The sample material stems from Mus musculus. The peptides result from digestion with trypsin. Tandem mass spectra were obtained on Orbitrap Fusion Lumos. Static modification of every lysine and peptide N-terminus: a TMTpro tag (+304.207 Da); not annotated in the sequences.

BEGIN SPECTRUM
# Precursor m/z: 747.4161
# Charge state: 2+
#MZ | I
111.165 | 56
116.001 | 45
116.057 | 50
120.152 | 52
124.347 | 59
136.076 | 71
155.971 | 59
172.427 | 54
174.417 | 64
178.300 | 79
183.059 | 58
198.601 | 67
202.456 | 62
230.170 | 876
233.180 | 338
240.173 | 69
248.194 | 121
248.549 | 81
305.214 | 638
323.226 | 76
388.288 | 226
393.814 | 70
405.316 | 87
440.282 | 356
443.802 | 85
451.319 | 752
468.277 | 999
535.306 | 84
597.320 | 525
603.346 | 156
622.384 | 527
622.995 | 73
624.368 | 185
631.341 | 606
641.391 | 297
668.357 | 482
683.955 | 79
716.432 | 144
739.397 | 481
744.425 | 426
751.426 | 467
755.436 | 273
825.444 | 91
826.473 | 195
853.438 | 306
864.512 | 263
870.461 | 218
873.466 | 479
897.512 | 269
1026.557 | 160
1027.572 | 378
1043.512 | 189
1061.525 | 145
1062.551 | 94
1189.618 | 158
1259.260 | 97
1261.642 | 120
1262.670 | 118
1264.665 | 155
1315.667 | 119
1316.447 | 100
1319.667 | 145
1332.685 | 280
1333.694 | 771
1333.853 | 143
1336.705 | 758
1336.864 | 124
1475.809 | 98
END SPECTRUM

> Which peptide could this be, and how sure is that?
  YEAANW[+3.9949]K, fairly confident

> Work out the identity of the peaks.
468.277 b1 | 451.319 y1 | 305.214 tag ion | 597.320 b2 | 668.357 b3 | 739.397 b4 | 440.282 a1 | 853.438 b5 | 641.391 y2 | 755.436 y3 | 897.512 y5 | 826.473 y4 | 1043.512 b6 | 624.368 y2-NH3 | 1026.557 y6 | 825.444 a5 | 136.076 Y immonium

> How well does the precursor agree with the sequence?
The computed m/z is 747.4158; the error is therefore +0.3 ppm.

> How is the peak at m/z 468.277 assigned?
The peak at m/z 468.277 is the ion b1, which here means the first residue (Y), charge 1+.

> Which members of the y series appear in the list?
y1, y2, y3, y4, y5 and y6.